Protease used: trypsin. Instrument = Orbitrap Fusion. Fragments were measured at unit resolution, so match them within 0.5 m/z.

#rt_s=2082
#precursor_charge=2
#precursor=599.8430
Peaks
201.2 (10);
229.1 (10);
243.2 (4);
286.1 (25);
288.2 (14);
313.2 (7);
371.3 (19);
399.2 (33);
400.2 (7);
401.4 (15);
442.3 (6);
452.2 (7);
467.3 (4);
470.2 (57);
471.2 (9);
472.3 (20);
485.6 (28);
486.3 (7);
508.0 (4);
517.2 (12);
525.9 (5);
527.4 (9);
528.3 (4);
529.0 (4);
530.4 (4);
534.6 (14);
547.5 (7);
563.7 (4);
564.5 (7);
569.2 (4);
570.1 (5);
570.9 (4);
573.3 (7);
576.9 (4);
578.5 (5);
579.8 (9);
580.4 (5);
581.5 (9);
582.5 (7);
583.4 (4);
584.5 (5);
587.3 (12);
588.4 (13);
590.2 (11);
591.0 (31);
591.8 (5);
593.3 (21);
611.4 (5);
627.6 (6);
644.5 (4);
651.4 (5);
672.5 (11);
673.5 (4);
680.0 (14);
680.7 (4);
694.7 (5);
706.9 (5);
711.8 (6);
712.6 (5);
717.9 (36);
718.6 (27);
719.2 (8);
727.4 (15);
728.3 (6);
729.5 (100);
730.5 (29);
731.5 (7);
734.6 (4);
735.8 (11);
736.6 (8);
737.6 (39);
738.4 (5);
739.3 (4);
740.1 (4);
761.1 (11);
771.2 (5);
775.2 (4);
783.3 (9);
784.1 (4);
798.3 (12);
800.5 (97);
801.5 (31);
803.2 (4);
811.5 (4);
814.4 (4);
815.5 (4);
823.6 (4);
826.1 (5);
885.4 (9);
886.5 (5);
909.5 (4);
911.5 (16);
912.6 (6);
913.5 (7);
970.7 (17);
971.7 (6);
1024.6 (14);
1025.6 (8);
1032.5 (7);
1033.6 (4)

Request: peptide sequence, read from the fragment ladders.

The 2+ precursor at m/z 599.8430 corresponds to a neutral mass of 1197.671 Da.

y ions, from the C-terminus, starting at water plus a proton (19.018):
y2 288.2: +269.2 = a gap that fits L/I + R (order open)
y3 401.4: +113.2 = L/I
y4 472.3: +70.9 = A
y6 672.5: +200.2 = a gap that fits A + E, or L/I + S, or T + V (order open)
y7 729.5: +57.0 = G
y8 800.5: +71.0 = A
y9 913.5: +113.0 = L/I
y10 970.7: +57.2 = G
Gap from the last y ion to MH+: 228.0 = a gap that fits D + L/I, or E + V, or M + P, or N + N (order open)

b ions: N-terminus first, starting mass one proton (1.007):
b2 229.1: +228.1 = a gap that fits D + L/I, or E + V, or M + P, or N + N (order open)
b3 286.1: +57.0 = G
b4 399.2: +113.1 = L/I
b5 470.2: +71.0 = A
b6 527.4: +57.2 = G
b8 727.4: +200.0 = a gap that fits A + E, or L/I + S, or T + V (order open)
b9 798.3: +70.9 = A
b10 911.5: +113.2 = L/I
b11 1024.6: +113.1 = L/I
Gap between the last b ion and the whole peptide (MH+, less water): 156.1 = R

Sequence with mass gaps: [228.1 Da]GLAG[200.0 Da]ALLR. I and L are not distinguished.

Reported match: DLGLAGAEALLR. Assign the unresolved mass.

DL weighs 228.111, for the gap of 228.1.
AE weighs 200.080, for the gap of 200.0.
Total: 1197.672 Da calculated, 1197.671 Da from the precursor.

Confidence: 99%
Peak labels: y7 at 729.5; y8 at 800.5; b5 at 470.2; b4 at 399.2; parent-H2O++ at 591.0; y8 13C at 801.5; y7 13C at 730.5; b3 at 286.1; y4 at 472.3; a4 at 371.3; y10 at 970.7; b10 at 911.5; y3 at 401.4; b8 at 727.4; y2 at 288.2; b11 at 1024.6; b9 at 798.3; y6 at 672.5; a2 at 201.2; b2 at 229.1; b6 at 527.4; b5 13C at 471.2; b11 13C at 1025.6; y9 at 913.5; b4 13C at 400.2; b5-H2O at 452.2; a5 at 442.3; b8 13C at 728.3; y10 13C at 971.7; b10 13C at 912.6; y6 13C at 673.5; b6 13C at 528.3